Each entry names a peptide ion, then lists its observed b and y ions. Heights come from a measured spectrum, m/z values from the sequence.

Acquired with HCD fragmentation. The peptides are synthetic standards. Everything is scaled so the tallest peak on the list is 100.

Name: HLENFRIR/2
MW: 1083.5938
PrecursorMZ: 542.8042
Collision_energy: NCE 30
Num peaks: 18
175.119 60 y1
251.150 100 b2
288.203 15 y2
353.211 14 y5^2+
380.193 14 b3
399.206 4 b6^2+
417.733 13 y6^2+
444.304 4 y3
455.748 3 b7^2+
474.275 31 y7^2+
494.236 6 b4
591.373 7 y4
641.304 4 b5
705.415 36 y5
797.405 25 b6
834.458 70 y6
910.489 23 b7
947.542 37 y7

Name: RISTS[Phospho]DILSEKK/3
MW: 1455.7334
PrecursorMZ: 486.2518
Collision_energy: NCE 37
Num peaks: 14
147.113 21 y1
246.145 4 y4^2+
270.192 8 b2
275.208 47 y2
302.687 8 y5^2+
357.224 12 b3
359.229 3 y6^2+
404.250 10 y3
458.272 6 b4
491.282 100 y4
604.366 72 y5
717.451 4 y6
740.297 10 b6
853.382 3 b7

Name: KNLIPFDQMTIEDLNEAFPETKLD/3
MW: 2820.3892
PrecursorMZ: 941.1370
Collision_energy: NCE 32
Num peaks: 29
243.145 11 b2
247.129 8 y2
351.687 9 y6^2+
356.229 19 b3
375.224 28 y3
425.221 2 y7^2+
469.313 100 b4
476.271 25 y4
478.764 2 b8^2+
566.366 2 b5
594.808 3 b10^2+
605.314 4 y5
702.367 94 y6
713.434 4 b6
773.385 5 b13^2+
817.401 2 y14^2+
828.461 6 b7
849.435 23 y7
920.472 9 y8
951.469 3 b16^2+
956.520 8 b8
1049.515 4 y9
1087.560 4 b9
1163.558 7 y10
1188.608 5 b10
1276.642 2 y11
1301.692 3 b11
1391.669 2 y12
1430.735 1 b12

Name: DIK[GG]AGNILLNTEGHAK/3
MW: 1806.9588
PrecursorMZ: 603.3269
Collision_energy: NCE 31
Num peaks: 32
147.113 5 y1
218.150 6 y2
229.118 12 b2
271.140 3 y5^2+
321.664 2 y6^2+
355.209 8 y3
357.182 2 b6^2+
378.685 6 y7^2+
412.230 18 y4
413.725 5 b7^2+
435.227 9 y8^2+
470.267 4 b8^2+
471.256 18 b3
491.769 5 y9^2+
541.273 17 y5
542.293 8 b4
548.311 1 y10^2+
633.844 5 y12^2+
634.354 5 b11^2+
642.321 32 y6
669.362 12 y13^2+
713.358 23 b6
756.363 100 y7
790.431 27 y14^2+
826.442 48 b7
869.448 91 y8
939.526 16 b8
982.532 28 y9
1052.610 3 b9
1095.616 3 y10
1209.659 1 y11
1266.680 4 y12